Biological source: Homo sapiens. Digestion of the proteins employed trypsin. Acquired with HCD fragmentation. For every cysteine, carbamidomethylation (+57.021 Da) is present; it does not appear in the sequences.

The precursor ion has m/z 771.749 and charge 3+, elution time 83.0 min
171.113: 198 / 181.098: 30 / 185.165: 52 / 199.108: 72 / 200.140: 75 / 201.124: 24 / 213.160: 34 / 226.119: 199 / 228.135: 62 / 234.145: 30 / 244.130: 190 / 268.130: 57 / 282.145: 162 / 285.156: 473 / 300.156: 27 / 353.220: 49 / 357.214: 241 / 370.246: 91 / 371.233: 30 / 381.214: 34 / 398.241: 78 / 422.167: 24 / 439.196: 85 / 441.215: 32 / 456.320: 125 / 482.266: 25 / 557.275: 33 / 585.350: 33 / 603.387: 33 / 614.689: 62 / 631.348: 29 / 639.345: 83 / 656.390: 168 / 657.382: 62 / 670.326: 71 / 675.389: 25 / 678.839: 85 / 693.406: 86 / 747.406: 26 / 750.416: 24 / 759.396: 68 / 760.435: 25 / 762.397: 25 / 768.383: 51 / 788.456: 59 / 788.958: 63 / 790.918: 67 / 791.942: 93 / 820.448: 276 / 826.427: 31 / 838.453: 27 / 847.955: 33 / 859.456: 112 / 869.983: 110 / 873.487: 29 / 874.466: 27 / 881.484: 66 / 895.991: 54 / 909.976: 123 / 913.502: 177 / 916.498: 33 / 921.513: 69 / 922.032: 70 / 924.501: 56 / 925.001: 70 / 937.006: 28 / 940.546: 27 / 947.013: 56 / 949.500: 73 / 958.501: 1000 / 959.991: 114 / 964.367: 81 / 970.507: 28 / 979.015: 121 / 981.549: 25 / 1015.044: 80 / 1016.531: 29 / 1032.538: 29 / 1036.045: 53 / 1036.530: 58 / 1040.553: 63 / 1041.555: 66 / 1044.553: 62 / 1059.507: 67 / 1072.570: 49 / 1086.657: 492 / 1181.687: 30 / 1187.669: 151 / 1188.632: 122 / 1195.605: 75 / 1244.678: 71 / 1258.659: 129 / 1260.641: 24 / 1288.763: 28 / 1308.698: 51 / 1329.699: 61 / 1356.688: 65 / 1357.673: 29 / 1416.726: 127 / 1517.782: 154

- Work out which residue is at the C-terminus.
  Lysine, symbol K.

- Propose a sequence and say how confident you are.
  GLNLPTSITSAAFTLRTQYMK
Est. probability: 0.99

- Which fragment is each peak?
    958.501 y(17)++
  285.156 b(3)+
  171.113 b(2)+
  1517.782 y(13)+
  1258.659 y(10)+
  1416.726 y(12)+
  909.976 y(16)++
  859.456 y(15)++
  370.246 a(4)+
  1015.044 y(18)++
  398.241 b(4)+
  949.500 y(17)-H2O++
  670.326 y(5)+
  759.396 y(13)++
  1041.555 y(8)+ isotope
  1040.553 y(8)+
  1329.699 y(11)+
  268.130 b(3)-NH3+
  381.214 b(4)-NH3+
  441.215 y(3)+
  826.427 y(6)+
  937.006 b(18)++